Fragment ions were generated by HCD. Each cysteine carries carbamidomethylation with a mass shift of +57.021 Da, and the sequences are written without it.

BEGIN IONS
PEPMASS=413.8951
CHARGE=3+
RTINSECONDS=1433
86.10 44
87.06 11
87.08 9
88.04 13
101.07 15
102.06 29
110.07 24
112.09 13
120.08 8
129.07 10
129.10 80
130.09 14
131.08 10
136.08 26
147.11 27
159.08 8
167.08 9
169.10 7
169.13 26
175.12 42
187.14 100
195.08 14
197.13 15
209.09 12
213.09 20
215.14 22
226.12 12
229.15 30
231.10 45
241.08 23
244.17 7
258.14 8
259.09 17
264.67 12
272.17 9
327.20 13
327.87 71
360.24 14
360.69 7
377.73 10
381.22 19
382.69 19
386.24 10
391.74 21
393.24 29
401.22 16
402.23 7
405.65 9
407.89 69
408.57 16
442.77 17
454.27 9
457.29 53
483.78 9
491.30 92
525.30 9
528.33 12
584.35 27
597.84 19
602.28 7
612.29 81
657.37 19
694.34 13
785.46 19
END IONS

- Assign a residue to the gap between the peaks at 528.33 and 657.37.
  The gap comes to 129.04. The residue that fits is glutamate (E), residue mass 129.04.

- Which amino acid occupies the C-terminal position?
  Arginine, R.

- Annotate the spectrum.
  a1 (102.06), R-NH3 immonium (112.09), y1 (175.12), internal APG (226.12), y4^2 (229.15), a2 (231.10), b2-H2O (241.08), b2 (259.09), y5^2 (264.67), y9^3 (327.87), y3 (360.24), y7^2 (393.24), precursor-H2O^3 (407.89), y8^2 (442.77), internal EPVK (454.27), y4 (457.29), y9^2 (491.30), internal PVKEA (525.30), y5 (528.33), y6 (657.37), b6-H2O (694.34), y7 (785.46)

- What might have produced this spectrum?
  EEPVKEAPGKR
Chance of being right: 0.99